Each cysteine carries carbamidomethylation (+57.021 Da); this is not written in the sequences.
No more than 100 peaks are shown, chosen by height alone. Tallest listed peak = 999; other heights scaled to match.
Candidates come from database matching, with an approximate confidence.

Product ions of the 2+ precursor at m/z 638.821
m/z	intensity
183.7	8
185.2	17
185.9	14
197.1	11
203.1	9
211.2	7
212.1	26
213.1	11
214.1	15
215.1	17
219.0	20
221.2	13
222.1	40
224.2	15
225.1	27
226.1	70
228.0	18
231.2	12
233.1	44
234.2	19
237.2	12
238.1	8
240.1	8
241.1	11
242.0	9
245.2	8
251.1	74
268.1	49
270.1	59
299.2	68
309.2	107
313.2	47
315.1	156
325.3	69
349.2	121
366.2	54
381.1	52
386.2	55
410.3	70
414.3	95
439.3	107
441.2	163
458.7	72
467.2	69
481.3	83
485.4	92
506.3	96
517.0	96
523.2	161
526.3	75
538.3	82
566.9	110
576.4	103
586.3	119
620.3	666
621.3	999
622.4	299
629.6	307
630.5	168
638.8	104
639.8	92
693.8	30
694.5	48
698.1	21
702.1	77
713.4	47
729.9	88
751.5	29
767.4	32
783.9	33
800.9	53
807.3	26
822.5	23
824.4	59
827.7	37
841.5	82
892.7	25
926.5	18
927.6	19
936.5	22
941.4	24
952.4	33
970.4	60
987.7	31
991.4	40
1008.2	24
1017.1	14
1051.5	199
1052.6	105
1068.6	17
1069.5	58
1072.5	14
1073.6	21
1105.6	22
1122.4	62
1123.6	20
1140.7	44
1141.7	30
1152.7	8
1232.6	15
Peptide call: K[+8.0142]AVEQEENDAK[+8.0142] (confident)
Modified residues: a heavy SILAC label on K1 and a heavy SILAC label on K11 | Elemental formula: C39[13C]12H85N11[15N]4O22 | Calculated monoisotopic mass: 1275.6278 Da | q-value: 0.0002 | Protein: Small ribosomal subunit protein bS1 (rpsA, Q99U14) | Position in protein: 173-183 | Organism: Staphylococcus aureus | Precursor neutral mass: 1275.627 Da | Order taken from the database: A10-K11
Matched peaks: y2+ 226.1, p-H2O++ 629.6, y6+ 713.4, b7+ 822.5, y7-NH3+ 824.4, y7+ 841.5, b8+ 936.5, y8-H2O+ 952.4, y8+ 970.4, b9+ 1051.5, b9+ iso1 1052.6, y9+ 1069.5, b10-NH3+ 1105.6, y10+ 1140.7, y10+ iso1 1141.7

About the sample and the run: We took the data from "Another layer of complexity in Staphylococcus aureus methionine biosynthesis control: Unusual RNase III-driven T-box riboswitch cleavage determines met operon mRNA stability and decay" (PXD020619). The origin of the sample is Staphylococcus aureus subsp. aureus str. Newman. Experimental condition: strain: Newman; material: cells; medium: chemically defined medium without methionine; treatment: methionine addition after methionine deprivation; dose: 10 mM methionine. The protein sample was treated with trypsin for digestion. The fragment scans are low resolution (about ±0.5 m/z).